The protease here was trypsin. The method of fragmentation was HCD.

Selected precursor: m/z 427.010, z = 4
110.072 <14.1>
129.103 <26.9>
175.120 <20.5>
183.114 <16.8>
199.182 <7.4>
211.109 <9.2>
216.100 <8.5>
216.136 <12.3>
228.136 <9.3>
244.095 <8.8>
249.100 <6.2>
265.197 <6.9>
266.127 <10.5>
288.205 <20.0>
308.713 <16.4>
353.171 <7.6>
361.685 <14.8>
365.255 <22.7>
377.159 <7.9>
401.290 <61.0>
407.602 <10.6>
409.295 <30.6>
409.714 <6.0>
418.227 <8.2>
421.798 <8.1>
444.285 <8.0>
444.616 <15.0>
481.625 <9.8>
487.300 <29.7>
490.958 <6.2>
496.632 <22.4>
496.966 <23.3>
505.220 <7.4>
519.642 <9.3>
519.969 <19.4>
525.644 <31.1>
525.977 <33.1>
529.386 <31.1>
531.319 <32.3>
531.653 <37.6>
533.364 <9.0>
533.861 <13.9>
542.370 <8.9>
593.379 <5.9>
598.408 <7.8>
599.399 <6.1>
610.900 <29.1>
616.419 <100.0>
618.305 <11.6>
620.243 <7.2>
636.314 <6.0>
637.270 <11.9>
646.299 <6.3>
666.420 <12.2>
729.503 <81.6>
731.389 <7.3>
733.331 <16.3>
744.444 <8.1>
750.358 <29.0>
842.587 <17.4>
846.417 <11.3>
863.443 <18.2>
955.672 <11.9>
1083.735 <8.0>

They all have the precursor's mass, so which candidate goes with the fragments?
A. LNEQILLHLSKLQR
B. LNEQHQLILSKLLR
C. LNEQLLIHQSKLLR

Option B. Matching b and y ions: 5 for A, 20 for B and 11 for C.

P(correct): 99%
Fragment ions: y1 at 175.120, y2 at 288.205, y3 at 401.290, y4 at 529.386, y4²⁺ at 265.197, y5 at 616.419, y5²⁺ at 308.713, y6 at 729.503, y6²⁺ at 365.255, y7 at 842.587, y7²⁺ at 421.798, y8 at 955.672, y9 at 1083.735, y9²⁺ at 542.370, y10²⁺ at 610.900, y10³⁺ at 407.602, y13³⁺ at 531.319, b2 at 228.136, b6 at 750.358, b7 at 863.443, y5-H2O at 598.408, y9-H2O²⁺ at 533.364, y9-NH3²⁺ at 533.861, y11-NH3²⁺ at 666.420, b2-NH3 at 211.109, b6-NH3 at 733.331, b7-NH3 at 846.417, NE-CO internal at 216.100, SK internal at 216.136, NE internal at 244.095, QH internal at 266.127, imm. H at 110.072, y13³⁺ 13C at 531.653